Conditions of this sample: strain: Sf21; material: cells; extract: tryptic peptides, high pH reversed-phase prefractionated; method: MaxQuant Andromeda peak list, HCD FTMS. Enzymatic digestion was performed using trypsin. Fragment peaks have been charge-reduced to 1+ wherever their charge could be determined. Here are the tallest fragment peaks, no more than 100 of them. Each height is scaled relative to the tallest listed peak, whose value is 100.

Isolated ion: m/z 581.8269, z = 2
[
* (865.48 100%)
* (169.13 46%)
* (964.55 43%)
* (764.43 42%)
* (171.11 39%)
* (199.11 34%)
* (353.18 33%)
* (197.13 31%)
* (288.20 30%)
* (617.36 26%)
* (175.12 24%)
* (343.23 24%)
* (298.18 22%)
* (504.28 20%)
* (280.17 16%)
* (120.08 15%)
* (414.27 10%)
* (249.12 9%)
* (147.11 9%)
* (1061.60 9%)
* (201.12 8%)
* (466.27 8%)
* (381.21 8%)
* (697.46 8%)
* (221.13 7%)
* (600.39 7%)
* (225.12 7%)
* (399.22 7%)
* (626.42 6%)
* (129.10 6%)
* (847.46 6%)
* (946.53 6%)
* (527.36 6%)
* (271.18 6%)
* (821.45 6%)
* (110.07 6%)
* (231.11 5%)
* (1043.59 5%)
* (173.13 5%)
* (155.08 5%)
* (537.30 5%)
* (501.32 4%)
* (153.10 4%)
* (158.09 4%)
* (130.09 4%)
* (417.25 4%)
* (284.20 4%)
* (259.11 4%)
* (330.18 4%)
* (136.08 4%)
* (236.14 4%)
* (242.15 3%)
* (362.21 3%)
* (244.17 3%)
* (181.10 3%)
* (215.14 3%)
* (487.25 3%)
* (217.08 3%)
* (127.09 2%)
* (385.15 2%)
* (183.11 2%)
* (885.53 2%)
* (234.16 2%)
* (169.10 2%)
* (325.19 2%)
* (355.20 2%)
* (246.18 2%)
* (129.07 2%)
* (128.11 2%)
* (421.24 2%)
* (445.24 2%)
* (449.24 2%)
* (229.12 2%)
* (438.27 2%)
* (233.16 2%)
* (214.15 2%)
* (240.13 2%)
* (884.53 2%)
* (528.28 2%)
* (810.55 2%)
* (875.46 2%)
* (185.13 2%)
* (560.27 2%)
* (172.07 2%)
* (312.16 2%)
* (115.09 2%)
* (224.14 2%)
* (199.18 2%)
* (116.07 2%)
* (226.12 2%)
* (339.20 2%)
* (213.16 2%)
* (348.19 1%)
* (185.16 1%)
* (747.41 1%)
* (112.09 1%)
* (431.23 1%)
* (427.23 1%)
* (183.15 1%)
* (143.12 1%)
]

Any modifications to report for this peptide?
No, nothing to report.

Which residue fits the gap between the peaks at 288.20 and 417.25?
The gap equals 129.05 and corresponds to glutamate (E), which has a residue mass of 129.04.

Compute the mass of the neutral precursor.
1161.639 Da, found by subtracting 1.00728 from the m/z and multiplying the difference by 2.

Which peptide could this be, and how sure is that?
TPVTFLSELR 0.99

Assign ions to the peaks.
112.09 immonium R-NH3
120.08 immonium F
158.09 y1-NH3
169.13 internal PV-CO
171.11 a2
173.13 internal VT-CO
175.12 y1
181.10 b2-H2O
183.11 internal VT-H2O
197.13 internal PV
199.11 b2
201.12 internal VT
217.08 internal SE
221.13 internal TF-CO
231.11 internal TF-H2O
249.12 internal TF
271.18 y2-NH3
280.17 b3-H2O
288.20 y2
298.18 b3
348.19 internal VTF
362.21 internal TFL
381.21 b4-H2O
399.22 b4
417.25 y3
445.24 internal PVTF
449.24 internal TFLS
487.25 y4-NH3
504.28 y4
528.28 b5-H2O
617.36 y5
747.41 y6-NH3
764.43 y6
847.46 y7-H2O
865.48 y7
946.53 y8-H2O
964.55 y8
1043.59 y9-H2O
1061.60 y9